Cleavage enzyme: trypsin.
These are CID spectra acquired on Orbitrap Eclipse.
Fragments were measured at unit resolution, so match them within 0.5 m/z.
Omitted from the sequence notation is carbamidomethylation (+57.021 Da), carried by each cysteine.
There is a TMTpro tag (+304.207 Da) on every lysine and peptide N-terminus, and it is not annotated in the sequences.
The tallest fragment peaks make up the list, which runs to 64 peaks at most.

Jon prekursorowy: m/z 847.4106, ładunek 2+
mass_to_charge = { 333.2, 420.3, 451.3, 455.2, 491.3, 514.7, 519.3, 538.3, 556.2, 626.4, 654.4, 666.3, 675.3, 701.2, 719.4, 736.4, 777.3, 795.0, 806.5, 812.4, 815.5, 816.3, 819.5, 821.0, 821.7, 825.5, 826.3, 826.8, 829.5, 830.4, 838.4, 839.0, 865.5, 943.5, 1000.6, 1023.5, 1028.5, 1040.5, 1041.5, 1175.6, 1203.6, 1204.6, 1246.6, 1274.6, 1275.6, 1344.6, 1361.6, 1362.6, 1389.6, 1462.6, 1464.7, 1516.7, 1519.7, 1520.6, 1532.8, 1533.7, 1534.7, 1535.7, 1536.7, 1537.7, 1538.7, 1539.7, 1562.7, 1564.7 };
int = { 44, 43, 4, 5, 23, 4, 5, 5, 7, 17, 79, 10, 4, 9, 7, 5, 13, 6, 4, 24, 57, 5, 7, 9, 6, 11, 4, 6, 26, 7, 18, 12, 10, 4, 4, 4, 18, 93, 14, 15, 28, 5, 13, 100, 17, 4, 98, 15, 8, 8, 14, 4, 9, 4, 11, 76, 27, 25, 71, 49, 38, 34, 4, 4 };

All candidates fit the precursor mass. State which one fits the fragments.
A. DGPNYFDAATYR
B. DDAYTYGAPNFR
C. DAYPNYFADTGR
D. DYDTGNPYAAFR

C - DAYPNYFADTGR.

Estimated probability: 99%
Identified fragments:
333.2 → y3
420.3 → b1
491.3 → b2
519.3 → y5
626.4 → a3
654.4 → b3
666.3 → y6
812.4 → y7-17
829.5 → y7
830.4 → y7 isotope
838.4 → parent-18^2+
865.5 → b5
943.5 → y8
1000.6 → a6
1023.5 → y9-17
1028.5 → b6
1040.5 → y9
1041.5 → y9 isotope
1175.6 → b7
1203.6 → y10
1204.6 → y10 isotope
1246.6 → b8
1274.6 → y11
1275.6 → y11 isotope
1344.6 → b9-17
1361.6 → b9
1362.6 → b9 isotope
1462.6 → b10
1519.7 → b11
1520.6 → b11 isotope